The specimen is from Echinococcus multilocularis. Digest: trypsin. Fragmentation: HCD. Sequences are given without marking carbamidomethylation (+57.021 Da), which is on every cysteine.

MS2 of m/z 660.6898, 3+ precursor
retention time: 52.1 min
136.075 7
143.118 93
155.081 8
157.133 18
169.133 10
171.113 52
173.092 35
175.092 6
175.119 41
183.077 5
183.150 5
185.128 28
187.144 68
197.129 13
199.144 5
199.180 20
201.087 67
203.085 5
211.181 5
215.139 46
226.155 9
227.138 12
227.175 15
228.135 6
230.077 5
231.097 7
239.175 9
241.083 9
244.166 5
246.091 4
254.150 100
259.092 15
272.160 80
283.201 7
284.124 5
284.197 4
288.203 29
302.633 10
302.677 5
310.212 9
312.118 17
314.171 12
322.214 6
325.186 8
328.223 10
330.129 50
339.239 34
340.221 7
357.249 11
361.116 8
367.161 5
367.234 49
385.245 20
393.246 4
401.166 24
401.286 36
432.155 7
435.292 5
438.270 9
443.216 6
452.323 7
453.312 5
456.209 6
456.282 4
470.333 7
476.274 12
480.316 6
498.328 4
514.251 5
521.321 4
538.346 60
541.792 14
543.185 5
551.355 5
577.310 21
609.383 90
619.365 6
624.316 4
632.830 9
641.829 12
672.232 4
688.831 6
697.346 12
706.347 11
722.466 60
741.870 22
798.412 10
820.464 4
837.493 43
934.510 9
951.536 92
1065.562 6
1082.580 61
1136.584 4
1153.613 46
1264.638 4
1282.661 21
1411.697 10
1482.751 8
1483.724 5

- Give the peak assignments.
  175.119 is y1 | 288.203 is y2 | 401.286 is y3 | 538.346 is y4 | 609.383 is y5 | 722.466 is y6 | 837.493 is y7 | 951.536 is y8 | 476.274 is y8++ | 1082.580 is y9 | 541.792 is y9++ | 1153.613 is y10 | 577.310 is y10++ | 1282.661 is y11 | 641.829 is y11++ | 1411.697 is y12 | 706.347 is y12++ | 741.870 is y13++ | 798.412 is y14++ | 171.113 is b2 | 272.160 is b3 | 385.245 is b4 | 498.328 is b5 | 521.321 is y4-NH3 | 820.464 is y7-NH3 | 934.510 is y8-NH3 | 1136.584 is y10-NH3 | 1264.638 is y11-H2O | 632.830 is y11-H2O++ | 697.346 is y12-H2O++ | 254.150 is b3-H2O | 367.234 is b4-H2O | 480.316 is b5-H2O | 551.355 is b6-H2O | 143.118 is a2 | 244.166 is a3 | 357.249 is a4 | 470.333 is a5 | 157.133 is internal-LA-CO | 173.092 is internal-AE-CO | 175.092 is internal-AM-CO | 183.077 is internal-AE-H2O | 185.128 is internal-LA | 187.144 is internal-LT-CO | 197.129 is internal-LT-H2O | 199.180 is internal-LL-CO | 201.087 is internal-AE | 203.085 is internal-AM | 215.139 is internal-LT | 227.175 is internal-LL | 230.077 is internal-ND | 231.097 is internal-EE-CO | 241.083 is internal-EE-H2O | 246.091 is internal-MN | 259.092 is internal-EE | 310.212 is internal-LTL-H2O | 312.118 is internal-AEE-H2O | 314.171 is internal-LAE | 328.223 is internal-LTL | 330.129 is internal-AEE | 361.116 is internal-MND | 401.166 is internal-AEEA | 432.155 is internal-AMND | 443.216 is internal-LAEE

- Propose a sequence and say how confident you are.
  GLTLLAEEAMNDIAHLLR
Probability: 99%